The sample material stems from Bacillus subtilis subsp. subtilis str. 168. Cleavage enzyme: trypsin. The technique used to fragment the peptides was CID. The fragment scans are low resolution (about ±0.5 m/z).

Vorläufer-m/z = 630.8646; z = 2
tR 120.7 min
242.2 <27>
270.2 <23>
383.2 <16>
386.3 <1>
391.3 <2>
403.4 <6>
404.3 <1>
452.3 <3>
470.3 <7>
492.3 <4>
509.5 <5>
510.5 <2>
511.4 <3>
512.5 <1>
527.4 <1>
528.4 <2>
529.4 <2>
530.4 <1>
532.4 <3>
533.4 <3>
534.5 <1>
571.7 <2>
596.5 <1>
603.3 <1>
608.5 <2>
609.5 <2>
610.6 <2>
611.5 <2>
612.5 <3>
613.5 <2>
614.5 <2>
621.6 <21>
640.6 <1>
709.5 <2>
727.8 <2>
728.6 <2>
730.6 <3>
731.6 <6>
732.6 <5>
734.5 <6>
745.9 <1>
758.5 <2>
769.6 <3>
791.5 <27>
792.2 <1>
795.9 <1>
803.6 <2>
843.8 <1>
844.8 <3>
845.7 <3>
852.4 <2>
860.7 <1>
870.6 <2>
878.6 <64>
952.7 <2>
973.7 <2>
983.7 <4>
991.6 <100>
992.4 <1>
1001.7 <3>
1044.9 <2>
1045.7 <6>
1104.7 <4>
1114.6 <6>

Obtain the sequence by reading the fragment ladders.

With a charge of 2+, the precursor at m/z 630.8646 amounts to 1259.715 Da as a neutral molecule.

The y-ion series, read from the C-terminus, with a start of 19.018 (water plus a proton):
y(n) 391.3: +372.3 = a mass that would fit W + W
y(n) 492.3: +101.0 = T
y(n) 621.6: +129.3 = E
y(n) 734.5: +112.9 = L/I
y(n) 791.5: +57.0 = G
y(n) 878.6: +87.1 = S
y(n) 991.6: +113.0 = L/I
y(n) 1104.7: +113.1 = L/I
Difference between MH+ and the last y ion: 156.0 = V with the terminal +57.02

The b series goes from the N-terminus, and its starting value is a proton (1.007):
b2 270.2: +269.2 = a gap that fits L/I + R (order open)
b3 383.2: +113.0 = L/I
b4 470.3: +87.1 = S
b(n) 769.6: +299.3 = a gap that fits L/I + W (order open)
b(n) 870.6: +101.0 = T
b(n) 1001.7: +131.1 = M
b(n) 1114.6: +112.9 = L/I
Beyond the last b ion, up to the whole peptide (MH+, less water): 128.1 = K/Q

So the match is [+57.0215]-VLISGIETMIK, and its mass works out to 1259.716 Da. The ladders do not distinguish L from I or K from Q.

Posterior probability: 85%
Interpreted peaks: y3+ 391.3; y4+ 492.3; y5+ 621.6; y6+ 734.5; y7+ 791.5; y8+ 878.6; y9+ 991.6; y10+ 1104.7; b2+ 270.2; b3+ 383.2; b4+ 470.3; b7+ 769.6; b8+ 870.6; b9+ 1001.7; b10+ 1114.6; b4-H2O+ 452.3; b5-H2O+ 509.5; b9-H2O+ 983.7; a6+ 612.5; a2+ or y2-H2O+ 242.2; b5-H2O+ iso1 510.5